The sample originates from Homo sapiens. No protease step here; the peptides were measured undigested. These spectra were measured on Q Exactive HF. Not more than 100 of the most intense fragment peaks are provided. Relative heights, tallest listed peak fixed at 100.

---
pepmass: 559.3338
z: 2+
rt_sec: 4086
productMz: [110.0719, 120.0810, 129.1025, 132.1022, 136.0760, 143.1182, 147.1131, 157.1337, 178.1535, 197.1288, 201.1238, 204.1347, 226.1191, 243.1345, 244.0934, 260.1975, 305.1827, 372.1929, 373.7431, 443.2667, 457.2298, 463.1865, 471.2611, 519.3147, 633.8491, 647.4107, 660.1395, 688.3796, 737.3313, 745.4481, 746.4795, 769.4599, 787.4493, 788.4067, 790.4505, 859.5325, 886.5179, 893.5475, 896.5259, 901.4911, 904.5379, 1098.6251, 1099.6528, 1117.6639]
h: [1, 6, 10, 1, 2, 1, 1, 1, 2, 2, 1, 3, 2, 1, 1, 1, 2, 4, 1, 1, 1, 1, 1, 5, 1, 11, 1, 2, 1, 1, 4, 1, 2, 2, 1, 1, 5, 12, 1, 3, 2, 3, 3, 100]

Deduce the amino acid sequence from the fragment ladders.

At charge 2+, a precursor m/z of 559.3338 gives a neutral mass of 1116.653 Da.

The y ions, taken from the C-terminus, build up from water plus a proton (19.018):
y1 147.1131: +128.0953 = K
y2 204.1347: +57.0216 = G
y3 305.1827: +101.0480 = T
y5 519.3147: +214.1320 = maybe L/I + T; order not shown
y6 647.4107: +128.0960 = K
y7 746.4795: +99.0688 = V
y8 893.5475: +147.0680 = F
Going from the last y ion to the whole peptide (MH+): 224.11 = residues left unassigned

b series, read from the N-terminus, beginning at a proton (1.007):
b 372.1929: +371.1856 = residues left unassigned
b 471.2611: +99.0682 = V

The steps fix {224.11}FVK{214.1320}TGK, where a mass stands for residues that they leave open.

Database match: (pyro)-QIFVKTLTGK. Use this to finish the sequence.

224.11: (pyro)-QI, 224.116 by calculation
214.1320: TL, 214.132 by calculation
Peptide mass: 1116.654 Da (calculated).

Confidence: confident
Marked peaks: 1117.6639: precursor; 893.5475: y8; 647.4107: y6; 129.1025: y1-H2O; 120.0810: F immonium; 519.3147: y5; 746.4795: y7; 372.1929: b3; 204.1347: y2; 305.1827: y3; 197.1288: a2; 443.2667: a4; 471.2611: b4; 147.1131: y1; 896.5259: b8-H2O; 373.7431: y7^2